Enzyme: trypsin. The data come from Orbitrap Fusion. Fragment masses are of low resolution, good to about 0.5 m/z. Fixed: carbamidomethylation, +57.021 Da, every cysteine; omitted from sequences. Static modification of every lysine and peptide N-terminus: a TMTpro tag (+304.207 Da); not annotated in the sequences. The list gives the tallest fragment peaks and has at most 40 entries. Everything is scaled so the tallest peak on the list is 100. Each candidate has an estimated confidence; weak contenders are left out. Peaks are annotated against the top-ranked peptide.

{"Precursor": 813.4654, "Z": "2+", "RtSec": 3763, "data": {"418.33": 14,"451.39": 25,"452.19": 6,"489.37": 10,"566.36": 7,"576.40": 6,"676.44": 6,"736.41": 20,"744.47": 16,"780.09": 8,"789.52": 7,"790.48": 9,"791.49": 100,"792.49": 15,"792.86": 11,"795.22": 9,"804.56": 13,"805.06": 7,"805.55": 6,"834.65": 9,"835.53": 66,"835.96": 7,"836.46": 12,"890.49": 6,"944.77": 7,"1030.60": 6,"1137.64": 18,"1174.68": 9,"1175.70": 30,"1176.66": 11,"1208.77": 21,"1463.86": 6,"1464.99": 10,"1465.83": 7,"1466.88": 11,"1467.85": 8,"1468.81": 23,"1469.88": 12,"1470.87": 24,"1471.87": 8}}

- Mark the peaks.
  - y1 +K, 451.39
- y2 +D, 566.36
- y5 +PGA, 791.49
- y6 +V, 890.49
- y8 +SC, 1137.64
- y9 +A, 1208.77
- b1 +L, 418.33
- b2 +A, 489.37
- b3 +S, 576.40
- b4 +C, 736.41
- b5 +V, 835.53
- b9, 1175.70
- y4-18, 676.44
- precursor-18^2, 804.56
- y5 M+1, 792.49
- b9 M+1, 1176.66

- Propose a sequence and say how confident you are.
  #1 LASCVPGADK (prob. 0.99)

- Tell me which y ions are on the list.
  y1, y2, y5, y6, y8 and y9.

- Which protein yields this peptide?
  Lactotransferrin (LTF, F7BYZ5), residues 173 to 182.